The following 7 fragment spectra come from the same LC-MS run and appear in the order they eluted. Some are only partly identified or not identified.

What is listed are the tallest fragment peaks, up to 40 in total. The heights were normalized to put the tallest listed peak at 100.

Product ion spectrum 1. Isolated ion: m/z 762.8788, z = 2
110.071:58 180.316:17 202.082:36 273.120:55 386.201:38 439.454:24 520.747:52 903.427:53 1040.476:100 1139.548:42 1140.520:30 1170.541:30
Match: NSAIVHGGYAEAHAK
How sure: 0.90
Modified residues: none; Calculated mass: 1523.7481 Da; Share of listed intensity explained: 87%; Protein match: FAD/NAD(P)-binding oxidoreductase (CPZ25_014625, A0A4P9CA88); Peptide ends: one end was not made by the enzyme; Residues whose order the peaks leave open: N1-S2, G7-A12, H13-K15
Fragment matches: 1040.476 y(10), 110.071 H immonium, 273.120 b(3), 903.427 y(9), 520.747 y(10) 2+, 1139.548 y(11), 386.201 b(4), 202.082 b(2), 1170.541 b(12)

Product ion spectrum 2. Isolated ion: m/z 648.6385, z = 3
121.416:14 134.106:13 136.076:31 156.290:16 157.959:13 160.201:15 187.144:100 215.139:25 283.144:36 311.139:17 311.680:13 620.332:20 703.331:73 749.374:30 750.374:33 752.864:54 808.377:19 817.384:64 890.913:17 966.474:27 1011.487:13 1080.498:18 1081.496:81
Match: YFEVGSC[+71.0371]SNLGDAQARR
How sure: 0.30
Also possible: another sequence or form - 0.70
Fragment matches: 703.331 y(13) 2+, 817.384 y(15) 2+, 752.864 y(14) 2+, 283.144 a(2), 136.076 Y immonium, 808.377 y(15)-H2O 2+, 311.139 b(2), 890.913 y(16) 2+

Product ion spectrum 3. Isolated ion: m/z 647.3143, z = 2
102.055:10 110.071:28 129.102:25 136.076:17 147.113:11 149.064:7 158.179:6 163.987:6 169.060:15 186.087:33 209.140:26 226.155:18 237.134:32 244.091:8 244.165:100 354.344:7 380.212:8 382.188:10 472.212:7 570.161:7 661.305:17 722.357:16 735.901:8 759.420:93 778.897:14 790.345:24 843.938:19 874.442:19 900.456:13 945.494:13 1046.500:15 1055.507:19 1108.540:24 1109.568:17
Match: GQYADPC[+71.0371]SIIR
How sure: 0.35
Also possible: another sequence or form - 0.65
Fragment matches: 759.420 y(6), 186.087 b(2), 1108.540 y(9), 874.442 y(7), 136.076 Y immonium, 169.060 b(2)-NH3, 945.494 y(8), 380.212 y(6) 2+

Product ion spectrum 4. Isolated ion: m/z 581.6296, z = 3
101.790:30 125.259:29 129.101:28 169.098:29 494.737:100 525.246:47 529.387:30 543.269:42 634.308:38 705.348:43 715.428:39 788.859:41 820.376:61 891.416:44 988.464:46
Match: PNMTVLVPADATETQR
How sure: 0.90
Modified residues: none; Calculated mass: 1741.8669 Da; Share of listed intensity explained: 58%; Protein match: Transketolase (CPZ25_010840, A0A4P9CAR2); Peptide ends: one end was not made by the enzyme; Residues whose order the peaks leave open: P1-V7, T12-R16
Fragment matches: 494.737 y(9) 2+, 820.376 y(7), 525.246 b(5)-H2O, 988.464 y(9), 891.416 y(8), 705.348 y(6), 634.308 y(5)

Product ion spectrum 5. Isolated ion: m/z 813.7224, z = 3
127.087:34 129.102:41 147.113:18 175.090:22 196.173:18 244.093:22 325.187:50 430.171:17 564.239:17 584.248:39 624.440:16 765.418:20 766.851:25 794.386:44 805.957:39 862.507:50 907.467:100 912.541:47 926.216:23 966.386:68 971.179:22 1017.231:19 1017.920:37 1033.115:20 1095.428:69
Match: MSLHDPIIPLNIESDEAGGC[+71.0371]EK
How sure: 0.35
Also possible: another sequence or form - 0.65
Fragment matches: 907.467 b(8), 1095.428 y(10), 966.386 y(9), 325.187 PLN internal, 794.386 b(7), 129.102 y(1)-H2O, 584.248 b(5), 766.851 y(14) 2+, 147.113 y(1), 564.239 y(5)

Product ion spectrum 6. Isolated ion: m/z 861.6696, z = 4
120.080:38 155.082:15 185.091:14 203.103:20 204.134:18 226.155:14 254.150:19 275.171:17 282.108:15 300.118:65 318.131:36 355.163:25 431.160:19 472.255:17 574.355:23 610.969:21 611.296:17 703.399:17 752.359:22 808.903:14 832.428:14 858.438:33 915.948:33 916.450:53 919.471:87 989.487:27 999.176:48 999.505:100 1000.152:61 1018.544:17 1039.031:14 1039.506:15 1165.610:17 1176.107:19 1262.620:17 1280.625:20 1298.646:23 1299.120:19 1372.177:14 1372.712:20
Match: ETSMPGVFAC[+71.0371]GNVVHVHDLVDFVSEESVLAGK
How sure: 0.30
Also possible: another sequence or form - 0.70
Fragment matches: 999.505 y(28) 3+ isotope, 919.471 y(9), 300.118 b(3)-H2O, 999.176 y(28) 3+, 120.080 F immonium, 318.131 b(3), 574.355 y(6), 1280.625 y(12), 203.103 a(2), 254.150 PGV internal, 431.160 b(4)-H2O, 204.134 y(2), 1018.544 y(10), 1262.620 y(23) 2+, 472.255 PGVFA internal, 703.399 y(7), 1165.610 y(11), 275.171 y(3), 155.082 PG internal

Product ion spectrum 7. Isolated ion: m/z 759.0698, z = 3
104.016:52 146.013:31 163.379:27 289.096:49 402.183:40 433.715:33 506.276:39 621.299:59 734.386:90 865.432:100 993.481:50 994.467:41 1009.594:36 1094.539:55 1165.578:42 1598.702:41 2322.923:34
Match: C[+71.0371]NLLGKPVITATQMLDSMIR
How sure: 0.75
Also possible: another sequence or form - 0.25
Fragment matches: 865.432 y(7), 734.386 y(6), 621.299 y(5), 1094.539 y(9), 993.481 y(8), 289.096 b(2), 1165.578 y(10), 402.183 b(3), 506.276 y(4), 1009.594 b(9)

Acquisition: Material from Eubacterium maltosivorans was analysed. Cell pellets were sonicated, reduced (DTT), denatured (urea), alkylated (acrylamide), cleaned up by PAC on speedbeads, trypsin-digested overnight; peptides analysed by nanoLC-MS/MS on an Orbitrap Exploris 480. The sample: material: cells; medium: basal medium with 2.5 g/L peptone and 2.5 g/L yeast extract; time: late exponential phase. Digestion: trypsin. Instrument: Orbitrap Exploris 480 (fragmentation by HCD).